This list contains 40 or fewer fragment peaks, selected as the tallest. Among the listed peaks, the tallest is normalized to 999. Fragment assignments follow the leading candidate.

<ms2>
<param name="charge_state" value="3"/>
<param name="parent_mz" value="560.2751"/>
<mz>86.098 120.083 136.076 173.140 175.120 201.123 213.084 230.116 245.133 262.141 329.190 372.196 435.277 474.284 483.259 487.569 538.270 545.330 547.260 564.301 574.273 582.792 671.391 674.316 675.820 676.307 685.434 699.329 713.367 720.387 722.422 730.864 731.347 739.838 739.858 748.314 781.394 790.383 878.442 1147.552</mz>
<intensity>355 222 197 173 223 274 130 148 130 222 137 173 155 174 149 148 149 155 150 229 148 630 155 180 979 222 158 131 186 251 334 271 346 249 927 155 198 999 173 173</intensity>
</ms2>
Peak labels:
175.12,y1 +R
435.28,y3 +LF
547.26,y8(2+)
582.79,y9(2+) +A
675.82,y10(2+) +W
739.86,y11(2+) +Q
790.38,y12(2+) +T
201.12,b2 +VT
538.27,y8-H2O(2+)
1147.55,y9-NH3
574.27,y9-NH3(2+)
730.86,y11-H2O(2+)
731.35,y11-NH3(2+)
230.12,int. TQ
86.10,Imm-L/I
120.08,Imm-F
Plausible peptides: {"VTQWAEERDELFR": 0.99}
Modified residues: none
Chemical formula: C74H111N21O24
Calculated monoisotopic mass: 1677.8111 Da
Error: -4.5 ppm
Backbone bonds with an ion: 7 of 12
From protein: Kinesin-like protein KIF13A (KIF13A, Q9H1H9)
Observed mass: 1677.803 Da

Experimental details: The sample originates from Homo sapiens. Deep one-shot shotgun proteome profiling of an adult human dermal fibroblast cell line using a two-meter monolithic silica C18 capillary column without prefractionation. Triplicate measurements were merged to build a customised protein database for a project on iPS cells. The digesting enzyme was trypsin. Tandem mass spectra were obtained on TripleTOF 5600.